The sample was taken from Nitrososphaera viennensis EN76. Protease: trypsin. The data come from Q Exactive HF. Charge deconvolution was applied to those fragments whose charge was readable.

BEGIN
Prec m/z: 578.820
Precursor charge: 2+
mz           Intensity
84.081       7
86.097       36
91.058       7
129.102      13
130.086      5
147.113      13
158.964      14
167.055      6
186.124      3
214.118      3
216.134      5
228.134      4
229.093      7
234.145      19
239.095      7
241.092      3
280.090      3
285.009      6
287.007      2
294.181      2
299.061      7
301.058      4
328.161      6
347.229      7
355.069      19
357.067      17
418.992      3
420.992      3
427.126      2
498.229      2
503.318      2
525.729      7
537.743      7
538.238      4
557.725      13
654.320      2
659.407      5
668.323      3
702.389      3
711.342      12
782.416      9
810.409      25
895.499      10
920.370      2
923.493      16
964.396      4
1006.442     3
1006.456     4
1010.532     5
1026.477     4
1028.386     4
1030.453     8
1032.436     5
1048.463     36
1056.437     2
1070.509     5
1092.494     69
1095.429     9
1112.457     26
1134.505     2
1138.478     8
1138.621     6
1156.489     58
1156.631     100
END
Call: [Gln->pyro-Glu]-QRTEGVGVLSK
Estimated probability: 0.99
Molecular formula: C49H85N15O17; Calculated monoisotopic mass: 1155.6248 Da; Bonds covered: 6 of 10; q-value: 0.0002; From protein: NADH-quinone oxidoreductase subunit D (nuoD, A0A060HPD0); Position in protein: 217-227; Species: Nitrososphaera viennensis; Neutral mass: 1155.625 Da; Residues the ladder does not order: Q1-E4, G5-V6
Peak assignments: imm K-NH3 (84.081), imm L/I (86.097), y1-H2O (129.102), y1-NH3 (130.086), y1 (147.113), int. GVG (214.118), y2-H2O (216.134), y2 (234.145), y3 (347.229), b4 (498.229), y5 (503.318), b6 (654.320), y7 (659.407), b7 (711.342), a8 (782.416), b8 (810.409), a9 (895.499), b9 (923.493), b10 (1010.532), p (1156.631)